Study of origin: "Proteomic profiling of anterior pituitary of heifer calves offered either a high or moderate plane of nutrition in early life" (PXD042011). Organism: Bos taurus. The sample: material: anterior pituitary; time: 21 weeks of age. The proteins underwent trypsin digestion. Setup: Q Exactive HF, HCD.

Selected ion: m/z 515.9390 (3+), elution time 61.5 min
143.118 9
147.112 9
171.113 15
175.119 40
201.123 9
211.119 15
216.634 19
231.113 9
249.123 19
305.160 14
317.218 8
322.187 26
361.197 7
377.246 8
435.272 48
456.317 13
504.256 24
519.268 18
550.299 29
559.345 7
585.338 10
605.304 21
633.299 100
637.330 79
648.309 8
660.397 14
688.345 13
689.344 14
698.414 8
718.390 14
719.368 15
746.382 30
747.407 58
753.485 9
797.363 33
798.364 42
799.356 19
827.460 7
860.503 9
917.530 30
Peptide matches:
* SLREVLEAESAWR: 90%
Elemental formula: C67H108N20O22
Cleavages seen: 8 of 12
Precursor neutral mass: 1544.795 Da
Stretches of unproven order: S1-L2, R3-V5, S10-A11
Peaks accounted for:
y1 175.12
b2 201.12
y2 361.20
y4 519.27
b5 585.34
y5 648.31
b6 698.41
b7 827.46
Another precursor seems to contribute: ARFEELC[+57.0215]SDLFR, 3+, precursor 514.92. Ions: y2 322.19, y3 435.27, b4 504.26, y4 550.30, b5 633.30, y5 637.33, b6 746.38, y6 797.36